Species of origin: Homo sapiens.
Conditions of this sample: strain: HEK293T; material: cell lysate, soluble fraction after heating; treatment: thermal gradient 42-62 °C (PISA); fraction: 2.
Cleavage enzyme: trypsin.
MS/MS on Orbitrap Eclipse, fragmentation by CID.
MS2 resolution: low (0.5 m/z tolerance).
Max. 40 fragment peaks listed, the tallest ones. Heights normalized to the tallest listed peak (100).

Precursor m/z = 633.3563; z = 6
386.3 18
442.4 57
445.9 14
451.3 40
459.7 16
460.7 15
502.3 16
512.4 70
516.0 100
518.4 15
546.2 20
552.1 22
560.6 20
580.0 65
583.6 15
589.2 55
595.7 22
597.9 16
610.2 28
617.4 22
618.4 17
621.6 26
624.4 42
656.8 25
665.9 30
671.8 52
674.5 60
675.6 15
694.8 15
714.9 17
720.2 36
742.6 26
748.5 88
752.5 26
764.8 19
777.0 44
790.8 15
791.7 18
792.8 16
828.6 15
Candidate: [TMTpro]-VVGNPFDSK[TMTpro]TEQGPQVDETQFK[TMTpro]K[TMTpro]
Conf.: confident, 99%
Mods: a TMTpro tag on the N-terminus, a TMTpro tag on K9, a TMTpro tag on K22 and a TMTpro tag on K23 | Molecular formula: C145[13C]28H276N34[15N]8O51 | Theoretical neutral mass: 3794.0997 Da | Error: -1.5 ppm | Explained intensity: 42% | Order not fixed by the main ion series: V1-N4, P5-K9, T10-E11, Q12-T19
Fragment matches:
y2(2+)	442.4
y1	451.3
y3(2+)	516.0
y4(2+)	580.0
y12(3+)	671.8
b4	674.5
b4 M+1	675.6
y14(3+)	748.5
b9(2+)	777.0